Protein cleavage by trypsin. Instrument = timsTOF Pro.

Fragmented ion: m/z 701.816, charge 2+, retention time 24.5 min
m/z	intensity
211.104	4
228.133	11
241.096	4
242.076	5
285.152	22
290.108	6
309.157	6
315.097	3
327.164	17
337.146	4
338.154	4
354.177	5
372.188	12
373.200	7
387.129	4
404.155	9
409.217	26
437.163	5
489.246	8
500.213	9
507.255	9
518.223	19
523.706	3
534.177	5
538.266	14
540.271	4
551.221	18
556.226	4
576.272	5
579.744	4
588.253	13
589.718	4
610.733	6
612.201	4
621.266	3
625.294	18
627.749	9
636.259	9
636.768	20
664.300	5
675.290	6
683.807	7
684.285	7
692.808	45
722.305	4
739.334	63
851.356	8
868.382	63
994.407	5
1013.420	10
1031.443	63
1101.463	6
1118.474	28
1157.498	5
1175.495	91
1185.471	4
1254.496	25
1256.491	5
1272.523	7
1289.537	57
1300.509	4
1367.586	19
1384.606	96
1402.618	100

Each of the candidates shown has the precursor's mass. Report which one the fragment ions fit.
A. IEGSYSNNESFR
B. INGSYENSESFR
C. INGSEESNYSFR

B, INGSYENSESFR. In terms of matched b and y ions, the counts are 4 for A, 15 for B and 10 for C.

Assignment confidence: 99%
Peaks accounted for:
* 211.10 = b2-17
* 228.13 = b2
* 285.15 = b3
* 354.18 = b4-18
* 372.19 = b4
* 409.22 = y3
* 437.16 = int(GSYE)
* 518.22 = b5-17
* 538.27 = y4
* 551.22 = y9-17(2+)
* 579.74 = y10-17(2+)
* 588.25 = y10(2+)
* 625.29 = y5
* 636.26 = y11-18(2+)
* 636.77 = y11-17(2+)
* 664.30 = b6
* 692.81 = precursor-18(2+)
* 722.31 = y6-17
* 739.33 = y6
* 851.36 = y7-17
* 868.38 = y7
* 994.41 = b9
* 1013.42 = y8-18
* 1031.44 = y8
* 1101.46 = y9-17
* 1118.47 = y9
* 1157.50 = y10-18
* 1175.50 = y10
* 1272.52 = y11-17
* 1289.54 = y11
* 1402.62 = precursor